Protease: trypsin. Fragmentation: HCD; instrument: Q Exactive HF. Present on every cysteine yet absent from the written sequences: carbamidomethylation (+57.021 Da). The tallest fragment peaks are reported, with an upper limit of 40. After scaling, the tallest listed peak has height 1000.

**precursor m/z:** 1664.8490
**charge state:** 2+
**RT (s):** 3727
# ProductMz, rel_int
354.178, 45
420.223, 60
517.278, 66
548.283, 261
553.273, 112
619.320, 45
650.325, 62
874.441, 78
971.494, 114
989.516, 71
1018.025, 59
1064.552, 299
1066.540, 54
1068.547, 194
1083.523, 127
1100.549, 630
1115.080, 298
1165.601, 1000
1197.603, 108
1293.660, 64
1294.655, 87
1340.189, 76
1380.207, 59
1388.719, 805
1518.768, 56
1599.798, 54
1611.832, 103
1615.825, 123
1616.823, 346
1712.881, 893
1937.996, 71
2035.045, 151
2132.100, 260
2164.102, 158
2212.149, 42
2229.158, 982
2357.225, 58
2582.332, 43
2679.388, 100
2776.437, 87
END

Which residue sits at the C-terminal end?
Arginine [R].

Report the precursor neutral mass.
The m/z less the proton mass (1.00728), all multiplied by 2, is 3327.683 Da.

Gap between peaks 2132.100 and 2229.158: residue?
Observed difference: 97.058. Matching residue: proline (P). Residue mass: 97.053.

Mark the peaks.
- 874.441: y8
- 971.494: y9 +P
- 1068.547: y10 +P
- 1165.601: y11 +P
- 1293.660: y12 +Q
- 1518.768: y14 +PQ
- 1615.825: y15 +P
- 1712.881: y16 +P
- 1937.996: y18 +PQ
- 2035.045: y19 +P
- 1018.025: y19^2
- 2132.100: y20 +P
- 1066.540: y20^2
- 2229.158: y21 +P
- 1115.080: y21^2
- 2357.225: y22 +Q
- 2582.332: y24 +PQ
- 2679.388: y25 +P
- 1340.189: y25^2
- 2776.437: y26 +P
- 1388.719: y26^2
- 553.273: b5
- 650.325: b6 +P
- 1100.549: b10
- 1197.603: b11 +P
- 1294.655: b12 +P
- 1616.823: b15 +PPQ
- 2164.102: b20
- 1380.207: y26-NH3^2
- 1083.523: b10-NH3
- 1599.798: b15-NH3
- 354.178: internal PQQ
- 420.223: internal QPPP
- 517.278: internal PPPPQ
- 548.283: internal PPPQQ

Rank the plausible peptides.
* APQQQPPPQQPPPPQPPPQQPPPPPSYSPAR: high

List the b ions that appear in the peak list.
b5, b6, b10, b11, b12, b15 and b20.

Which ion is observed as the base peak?
The peak at m/z 1165.601 is assigned to y11, which represents the last 11 residues (PPPPPSYSPAR), charge 1+.

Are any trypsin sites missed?
No.